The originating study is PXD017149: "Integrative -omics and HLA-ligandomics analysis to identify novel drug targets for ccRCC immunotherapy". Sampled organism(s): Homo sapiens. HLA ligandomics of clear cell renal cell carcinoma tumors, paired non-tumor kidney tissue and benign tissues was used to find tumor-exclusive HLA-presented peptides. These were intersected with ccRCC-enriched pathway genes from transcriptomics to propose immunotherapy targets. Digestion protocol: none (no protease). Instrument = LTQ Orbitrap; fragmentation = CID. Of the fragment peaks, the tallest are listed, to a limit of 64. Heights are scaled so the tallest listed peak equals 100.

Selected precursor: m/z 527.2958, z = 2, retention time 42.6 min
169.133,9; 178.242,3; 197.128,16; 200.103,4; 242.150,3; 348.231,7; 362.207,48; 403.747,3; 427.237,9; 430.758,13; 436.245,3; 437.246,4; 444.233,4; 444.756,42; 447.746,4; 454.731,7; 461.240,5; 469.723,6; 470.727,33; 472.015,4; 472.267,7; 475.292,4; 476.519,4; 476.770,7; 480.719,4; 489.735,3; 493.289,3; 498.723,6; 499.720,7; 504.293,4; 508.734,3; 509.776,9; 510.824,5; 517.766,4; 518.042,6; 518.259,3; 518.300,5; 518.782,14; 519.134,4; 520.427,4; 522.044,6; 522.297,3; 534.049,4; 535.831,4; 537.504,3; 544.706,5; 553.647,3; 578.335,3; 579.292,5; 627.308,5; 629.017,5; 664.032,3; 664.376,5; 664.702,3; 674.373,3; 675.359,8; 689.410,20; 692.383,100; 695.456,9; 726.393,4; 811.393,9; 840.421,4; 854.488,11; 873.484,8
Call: AQKNHIPVF
Confidence: very strong
Elemental formula: C49H76N14O12 | Calculated monoisotopic mass: 1052.5767 Da | Mass error: +0.3 ppm | Share of listed intensity explained: 47% | Backbone bonds with an ion: 5 of 8 | Order taken from the database: A1-Q2, N4-H5, P7-V8
Annotated peaks:
169.133,9 = int. PV-CO; 178.242,3 = ?; 197.128,16 = int. PV; 200.103,4 = b2; 242.150,3 = ?; 348.231,7 = ?; 362.207,48 = y3; 403.747,3 = ?; 427.237,9 = ?; 430.758,13 = ?; 436.245,3 = b8-NH3^2; 437.246,4 = ?; 444.233,4 = ?; 444.756,42 = b8^2; 447.746,4 = ?; 454.731,7 = ?; 461.240,5 = ?; 469.723,6 = ?; 470.727,33 = ?; 472.015,4 = ?; 472.267,7 = ?; 475.292,4 = y4; 476.519,4 = ?; 476.770,7 = ?; 480.719,4 = ?; 489.735,3 = ?; 493.289,3 = int. KNHI; 498.723,6 = ?; 499.720,7 = ?; 504.293,4 = ?; 508.734,3 = ?; 509.776,9 = ?; 510.824,5 = ?; 517.766,4 = ?; 518.042,6 = ?; 518.259,3 = ?; 518.300,5 = ?; 518.782,14 = precursor-NH3^2; 519.134,4 = ?; 520.427,4 = ?; 522.044,6 = ?; 522.297,3 = ?; 534.049,4 = ?; 535.831,4 = ?; 537.504,3 = ?; 544.706,5 = ?; 553.647,3 = ?; 578.335,3 = ?; 579.292,5 = ?; 627.308,5 = ?; 629.017,5 = ?; 664.032,3 = ?; 664.376,5 = ?; 664.702,3 = ?; 674.373,3 = b6-H2O; 675.359,8 = b6-NH3; 689.410,20 = ?; 692.383,100 = b6; 695.456,9 = ?; 726.393,4 = y6; 811.393,9 = ?; 840.421,4 = ?; 854.488,11 = y7; 873.484,8 = ?